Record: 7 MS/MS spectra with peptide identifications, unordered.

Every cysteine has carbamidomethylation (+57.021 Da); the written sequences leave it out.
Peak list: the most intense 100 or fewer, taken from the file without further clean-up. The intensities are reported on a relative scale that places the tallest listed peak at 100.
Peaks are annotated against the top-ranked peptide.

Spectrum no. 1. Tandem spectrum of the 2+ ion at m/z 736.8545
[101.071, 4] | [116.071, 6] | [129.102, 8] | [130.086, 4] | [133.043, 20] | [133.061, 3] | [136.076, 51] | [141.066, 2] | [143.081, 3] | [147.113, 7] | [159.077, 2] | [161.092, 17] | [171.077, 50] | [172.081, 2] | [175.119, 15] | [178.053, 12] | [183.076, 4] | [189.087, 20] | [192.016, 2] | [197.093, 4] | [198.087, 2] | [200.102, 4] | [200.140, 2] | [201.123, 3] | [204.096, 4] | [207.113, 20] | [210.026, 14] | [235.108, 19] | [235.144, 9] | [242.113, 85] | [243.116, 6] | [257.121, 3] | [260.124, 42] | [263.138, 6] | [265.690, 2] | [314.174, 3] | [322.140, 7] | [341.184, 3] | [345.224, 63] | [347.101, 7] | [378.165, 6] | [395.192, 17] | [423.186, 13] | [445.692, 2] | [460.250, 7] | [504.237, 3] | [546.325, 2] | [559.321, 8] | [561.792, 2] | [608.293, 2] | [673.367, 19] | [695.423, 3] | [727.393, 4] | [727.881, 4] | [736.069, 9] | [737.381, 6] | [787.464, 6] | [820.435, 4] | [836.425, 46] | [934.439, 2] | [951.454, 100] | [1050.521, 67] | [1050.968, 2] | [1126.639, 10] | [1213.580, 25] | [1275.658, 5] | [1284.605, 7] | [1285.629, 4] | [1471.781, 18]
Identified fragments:
imm(Y) 136.08
int SA-H2O 141.07
int SA 159.08
a(2) 161.09
b(2)-H2O 171.08
b(2)-H2O M+1 172.08
y(1) 175.12
b(2) 189.09
int AY-CO 207.11
int AY 235.11
int YV-CO 235.14
b(3)-H2O 242.11
b(3)-H2O M+1 243.12
b(3) 260.12
int YV 263.14
int SAY 322.14
y(3) 345.22
int YVD 378.17
a(4) 395.19
b(4) 423.19
y(4) 460.25
y(5) 559.32
y(6) 673.37
y(7) 836.43
y(8) 951.45
y(9) 1050.52
y(10) 1213.58
Ranked matches:
1. TSAYVDYNVDGIR	99%
Mods: none; Chemical formula: C64H97N17O23; Precursor error: +0.1 ppm; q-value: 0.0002; Residues whose order the peaks leave open: T1-S2, G11-I12

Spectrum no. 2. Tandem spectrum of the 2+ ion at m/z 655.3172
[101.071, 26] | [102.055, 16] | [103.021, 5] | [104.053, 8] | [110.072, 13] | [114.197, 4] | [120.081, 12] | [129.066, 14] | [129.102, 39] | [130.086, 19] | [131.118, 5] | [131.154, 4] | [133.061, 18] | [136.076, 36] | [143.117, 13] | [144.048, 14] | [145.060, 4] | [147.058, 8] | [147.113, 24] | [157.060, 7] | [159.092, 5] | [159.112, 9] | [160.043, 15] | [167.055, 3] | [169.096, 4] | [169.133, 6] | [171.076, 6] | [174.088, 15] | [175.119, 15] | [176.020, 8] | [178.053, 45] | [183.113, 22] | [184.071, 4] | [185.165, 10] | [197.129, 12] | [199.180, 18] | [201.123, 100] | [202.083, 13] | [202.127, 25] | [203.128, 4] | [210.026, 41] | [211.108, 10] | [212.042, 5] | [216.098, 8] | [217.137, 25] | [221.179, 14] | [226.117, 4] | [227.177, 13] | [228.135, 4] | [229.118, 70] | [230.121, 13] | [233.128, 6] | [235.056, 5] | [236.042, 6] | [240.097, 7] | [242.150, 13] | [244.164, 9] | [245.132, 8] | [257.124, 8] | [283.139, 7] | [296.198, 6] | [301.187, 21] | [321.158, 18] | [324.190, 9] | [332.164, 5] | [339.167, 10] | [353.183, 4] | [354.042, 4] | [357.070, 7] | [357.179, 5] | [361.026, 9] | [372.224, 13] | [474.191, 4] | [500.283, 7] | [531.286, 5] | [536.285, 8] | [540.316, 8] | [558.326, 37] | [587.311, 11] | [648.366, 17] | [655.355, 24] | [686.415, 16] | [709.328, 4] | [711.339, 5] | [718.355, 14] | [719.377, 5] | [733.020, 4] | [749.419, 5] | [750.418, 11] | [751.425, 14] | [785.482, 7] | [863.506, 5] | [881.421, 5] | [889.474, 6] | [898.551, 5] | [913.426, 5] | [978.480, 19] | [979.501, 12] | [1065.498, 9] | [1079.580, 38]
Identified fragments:
imm(E) 102.06
imm(M) 104.05
imm(Y) 136.08
y(1) 175.12
a(2) 217.14
b(2) 245.13
b(3) 332.16
y(4) 500.28
y(5) 587.31
y(6) 718.36
y(7) 881.42
y(8) 978.48
y(9) 1065.50
Ranked matches:
1. MLSPYMSPVER	90%
Mods: none; Chemical formula: C57H92N14O17S2; Precursor error: -0.6 ppm; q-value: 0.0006; Residues whose order the peaks leave open: M1-L2, P8-E10

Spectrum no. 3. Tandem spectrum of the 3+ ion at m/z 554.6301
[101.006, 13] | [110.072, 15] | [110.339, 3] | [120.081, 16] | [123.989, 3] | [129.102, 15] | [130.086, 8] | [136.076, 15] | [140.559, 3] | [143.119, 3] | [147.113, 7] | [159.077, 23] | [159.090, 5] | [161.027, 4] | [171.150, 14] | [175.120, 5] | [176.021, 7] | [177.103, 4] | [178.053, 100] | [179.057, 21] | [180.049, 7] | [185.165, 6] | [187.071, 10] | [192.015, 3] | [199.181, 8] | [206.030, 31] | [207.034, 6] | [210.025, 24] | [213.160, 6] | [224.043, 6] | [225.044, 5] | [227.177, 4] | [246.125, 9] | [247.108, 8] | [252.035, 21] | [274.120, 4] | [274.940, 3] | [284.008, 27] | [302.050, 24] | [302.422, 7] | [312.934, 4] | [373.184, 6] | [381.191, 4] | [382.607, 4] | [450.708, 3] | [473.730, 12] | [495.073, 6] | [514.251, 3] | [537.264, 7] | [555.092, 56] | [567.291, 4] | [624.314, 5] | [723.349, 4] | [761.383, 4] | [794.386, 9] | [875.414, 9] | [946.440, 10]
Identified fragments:
imm(H) 110.07
imm(F) 120.08
imm(Y) 136.08
y(1) 175.12
b(2)-H2O 274.12
b(3)-H2O 373.18
y(7)²⁺ 381.19
y(10)²⁺ 473.73
y(5) 567.29
y(6) 624.31
y(9) 875.41
Ranked matches:
1. QYVLIVAGGHGSFGTR	90%
Mods: none; Chemical formula: C75H116N22O21; Precursor error: -0.0 ppm; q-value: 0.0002; Residues whose order the peaks leave open: Q1-V6, S12-T15

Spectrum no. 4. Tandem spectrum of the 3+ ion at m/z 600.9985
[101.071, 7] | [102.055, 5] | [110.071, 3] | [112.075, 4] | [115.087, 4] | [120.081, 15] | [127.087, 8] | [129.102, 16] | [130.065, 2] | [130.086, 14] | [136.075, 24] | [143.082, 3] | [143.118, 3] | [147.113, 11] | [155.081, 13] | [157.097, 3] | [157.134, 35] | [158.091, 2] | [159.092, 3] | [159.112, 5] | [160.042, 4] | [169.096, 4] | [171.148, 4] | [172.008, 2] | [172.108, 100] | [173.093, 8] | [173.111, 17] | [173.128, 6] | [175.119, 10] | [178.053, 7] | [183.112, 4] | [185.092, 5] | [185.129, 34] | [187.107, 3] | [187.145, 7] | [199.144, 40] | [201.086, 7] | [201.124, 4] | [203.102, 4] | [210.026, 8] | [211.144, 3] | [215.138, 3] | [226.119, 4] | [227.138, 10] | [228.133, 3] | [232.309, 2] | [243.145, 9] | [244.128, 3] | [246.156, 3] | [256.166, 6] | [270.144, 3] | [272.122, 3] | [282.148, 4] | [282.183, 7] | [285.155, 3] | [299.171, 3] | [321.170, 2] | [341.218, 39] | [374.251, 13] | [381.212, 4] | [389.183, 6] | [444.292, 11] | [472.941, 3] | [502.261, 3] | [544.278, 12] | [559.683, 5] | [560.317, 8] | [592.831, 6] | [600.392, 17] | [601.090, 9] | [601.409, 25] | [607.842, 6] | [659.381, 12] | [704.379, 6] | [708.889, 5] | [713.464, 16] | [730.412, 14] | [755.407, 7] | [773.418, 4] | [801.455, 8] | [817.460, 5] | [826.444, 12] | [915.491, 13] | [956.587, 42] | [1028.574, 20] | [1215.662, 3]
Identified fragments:
imm(E) 102.06
y(1)-H2O 129.10
y(1)-NH3 130.09
y(1) 147.11
a(2) 157.13
b(2) 185.13
b(3) 256.17
int AAE 272.12
int LNA 299.17
y(3) 374.25
y(5) 560.32
y(12)²⁺ 607.84
y(6) 659.38
y(14)²⁺ 708.89
y(7) 730.41
b(8)-H2O 755.41
b(8) 773.42
y(8) 801.46
y(9) 915.49
y(10) 1028.57
Ranked matches:
1. LAAETTSVLNAAVADARK	99%
Mods: none; Chemical formula: C76H133N23O27; Precursor error: -0.3 ppm; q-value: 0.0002; Residues whose order the peaks leave open: L1-A2, S7-V8, A14-D15, A16-R17

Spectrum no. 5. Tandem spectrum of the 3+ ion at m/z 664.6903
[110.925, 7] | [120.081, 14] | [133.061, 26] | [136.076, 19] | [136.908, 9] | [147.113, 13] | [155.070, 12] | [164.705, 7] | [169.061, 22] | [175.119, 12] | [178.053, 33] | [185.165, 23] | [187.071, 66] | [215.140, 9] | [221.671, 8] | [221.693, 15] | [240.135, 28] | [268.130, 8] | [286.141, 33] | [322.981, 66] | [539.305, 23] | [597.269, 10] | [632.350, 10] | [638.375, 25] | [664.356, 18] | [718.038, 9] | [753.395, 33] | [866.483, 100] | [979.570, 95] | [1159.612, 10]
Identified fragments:
b(2)-H2O 169.06
y(1) 175.12
b(2) 187.07
int LT 215.14
b(3)-H2O 268.13
b(3) 286.14
y(4) 539.31
y(5) 638.38
y(6) 753.40
y(7) 866.48
y(8) 979.57
Ranked matches:
1. EGVLTDNGNIILDVHNLR	99%
Mods: none; Chemical formula: C85H142N26O29; Precursor error: +2.7 ppm; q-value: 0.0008; Residues whose order the peaks leave open: E1-G2, L4-I10, H15-L17

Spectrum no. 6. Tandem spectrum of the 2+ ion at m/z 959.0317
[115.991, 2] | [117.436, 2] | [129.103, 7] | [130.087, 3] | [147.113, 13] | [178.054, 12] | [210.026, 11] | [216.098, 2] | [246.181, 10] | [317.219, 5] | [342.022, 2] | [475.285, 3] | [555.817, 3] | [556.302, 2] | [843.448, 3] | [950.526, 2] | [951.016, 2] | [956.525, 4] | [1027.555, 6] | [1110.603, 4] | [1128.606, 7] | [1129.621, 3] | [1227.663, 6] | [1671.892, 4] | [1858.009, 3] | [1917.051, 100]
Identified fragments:
y(1)-H2O 129.10
y(1)-NH3 130.09
y(1) 147.11
y(2) 246.18
y(3) 317.22
y(5) 475.29
b(11)-H2O²⁺ 555.82
b(11)-NH3²⁺ 556.30
b(8) 843.45
prec-NH3²⁺ 950.53
b(9) 956.53
b(10) 1027.56
b(11)-H2O 1110.60
b(11) 1128.61
b(12) 1227.66
b(17) 1671.89
prec 1917.05
Ranked matches:
1. RPIYAGNAIATVQSSAAVK	99%
Mods: none; Chemical formula: C84H141N25O26; Precursor error: +0.5 ppm; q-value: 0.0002; Residues whose order the peaks leave open: R1-A8, Q13-S14, S15-A16

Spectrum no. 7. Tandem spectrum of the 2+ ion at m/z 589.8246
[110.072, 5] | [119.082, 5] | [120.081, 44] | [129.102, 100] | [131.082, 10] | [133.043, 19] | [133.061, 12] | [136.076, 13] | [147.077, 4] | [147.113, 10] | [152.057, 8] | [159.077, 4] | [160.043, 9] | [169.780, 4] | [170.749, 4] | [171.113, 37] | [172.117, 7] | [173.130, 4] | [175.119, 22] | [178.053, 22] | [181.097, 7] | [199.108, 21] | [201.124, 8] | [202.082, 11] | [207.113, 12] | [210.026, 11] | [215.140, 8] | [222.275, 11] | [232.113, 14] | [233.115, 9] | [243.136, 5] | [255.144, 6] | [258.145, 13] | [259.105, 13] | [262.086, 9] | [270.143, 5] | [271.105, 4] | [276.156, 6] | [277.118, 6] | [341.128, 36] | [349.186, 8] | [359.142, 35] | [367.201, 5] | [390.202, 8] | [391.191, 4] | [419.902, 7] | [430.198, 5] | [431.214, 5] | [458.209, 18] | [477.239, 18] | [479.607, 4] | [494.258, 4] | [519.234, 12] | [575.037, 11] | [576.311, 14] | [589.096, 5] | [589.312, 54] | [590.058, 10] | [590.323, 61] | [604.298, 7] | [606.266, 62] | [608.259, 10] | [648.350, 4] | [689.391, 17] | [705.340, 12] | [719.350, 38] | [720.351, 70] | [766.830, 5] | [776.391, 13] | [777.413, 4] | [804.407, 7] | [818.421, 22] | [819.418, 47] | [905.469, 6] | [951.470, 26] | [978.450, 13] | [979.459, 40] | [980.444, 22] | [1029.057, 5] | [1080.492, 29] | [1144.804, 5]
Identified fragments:
imm(F) 120.08
y(1)-H2O 129.10
y(1) 147.11
y(2)-H2O 258.15
y(2) 276.16
y(6) 604.30
b(7) 689.39
y(7) 705.34
y(8) 804.41
y(9) 951.47
Ranked matches:
1. KVFVTGGVDEK	90%
Mods: none; Chemical formula: C53H87N13O17; Precursor error: +0.3 ppm; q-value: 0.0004; Residues whose order the peaks leave open: K1-V2, V8-D9

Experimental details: Digestion of the proteins employed trypsin. For these measurements the instrument was Orbitrap Fusion. Fragments with a clear isotope pattern were recalculated as singly charged ions.